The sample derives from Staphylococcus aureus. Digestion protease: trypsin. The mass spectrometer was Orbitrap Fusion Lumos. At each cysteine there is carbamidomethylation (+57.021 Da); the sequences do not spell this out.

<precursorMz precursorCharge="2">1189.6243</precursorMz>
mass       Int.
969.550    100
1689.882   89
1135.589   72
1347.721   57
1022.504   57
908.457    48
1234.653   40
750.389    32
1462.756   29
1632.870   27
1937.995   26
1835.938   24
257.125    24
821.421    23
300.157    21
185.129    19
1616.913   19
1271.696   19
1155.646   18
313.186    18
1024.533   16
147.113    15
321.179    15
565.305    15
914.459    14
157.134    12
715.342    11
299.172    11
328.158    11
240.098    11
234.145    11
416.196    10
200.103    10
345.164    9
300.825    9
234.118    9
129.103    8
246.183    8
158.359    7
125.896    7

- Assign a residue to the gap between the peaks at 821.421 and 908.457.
  The gap amounts to 87.036; the matching residue is serine (S) at residue mass 87.032.

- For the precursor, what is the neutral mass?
  Using (m/z − 1.00728) × 2, the mass is 2377.234 Da.

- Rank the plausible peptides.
  IAQQTFGGLDIVINSAGQMLSSK 99%

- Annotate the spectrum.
  129.103 -> y1-H2O, 147.113 -> y1, 157.134 -> a2, 185.129 -> b2, 200.103 -> AQ internal, 234.145 -> y2, 257.125 -> QQ internal, 313.186 -> b3, 321.179 -> y3, 565.305 -> y5, 750.389 -> y7, 821.421 -> y8, 908.457 -> y9, 1022.504 -> y10, 1024.533 -> y20-H2O²⁺, 1135.589 -> y11, 1234.653 -> y12, 1347.721 -> y13, 1462.756 -> y14, 1632.870 -> y16, 1689.882 -> y17, 1937.995 -> y19

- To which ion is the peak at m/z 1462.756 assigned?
  The peak at m/z 1462.756 comes from y14, that is, the last 14 residues (DIVINSAGQMLSSK), charge 1+.

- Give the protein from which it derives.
  Uncharacterized oxidoreductase SAV2478 (SAV2478, Q99RF5), residues 74 to 96.

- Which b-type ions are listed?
  b2 and b3.